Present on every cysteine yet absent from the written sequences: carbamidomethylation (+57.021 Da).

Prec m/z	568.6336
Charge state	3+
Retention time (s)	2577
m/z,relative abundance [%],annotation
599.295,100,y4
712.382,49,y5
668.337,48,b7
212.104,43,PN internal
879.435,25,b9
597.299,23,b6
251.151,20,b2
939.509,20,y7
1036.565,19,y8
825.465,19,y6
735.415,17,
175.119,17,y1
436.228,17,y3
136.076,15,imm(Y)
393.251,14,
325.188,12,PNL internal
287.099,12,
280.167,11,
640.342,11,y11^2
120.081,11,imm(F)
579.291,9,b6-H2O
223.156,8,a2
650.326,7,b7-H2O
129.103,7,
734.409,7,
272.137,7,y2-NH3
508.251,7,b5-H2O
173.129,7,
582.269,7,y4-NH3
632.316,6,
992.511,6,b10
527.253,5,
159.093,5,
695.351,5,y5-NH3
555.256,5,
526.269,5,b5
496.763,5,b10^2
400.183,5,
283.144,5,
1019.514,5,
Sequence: HLSSTAAPNLIYFNR
Conf.: confident, 99%
Runners-up: -
Modifications: none
Formula: C77H118N22O22
Theoretical neutral mass: 1702.8791 Da
Error: -0.1 ppm
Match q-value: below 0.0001
Order taken from the database: H1-L2, F13-N14

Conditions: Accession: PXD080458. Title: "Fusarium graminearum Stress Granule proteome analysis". The sample was prepared from Fusarium graminearum. The study characterises heat shock-induced stress granule-like structures in the wheat pathogen Fusarium graminearum, using purification followed by RNA-seq and proteomics. Proteins in the stress granule-enriched fraction were compared with whole-cell lysate under heat shock to find putative stress granule components, such as the mRNA export factor FgYra1. Experimental condition: extract: stress granule-enriched fraction. Protein digestion was performed with trypsin. Source instrument: Q Exactive.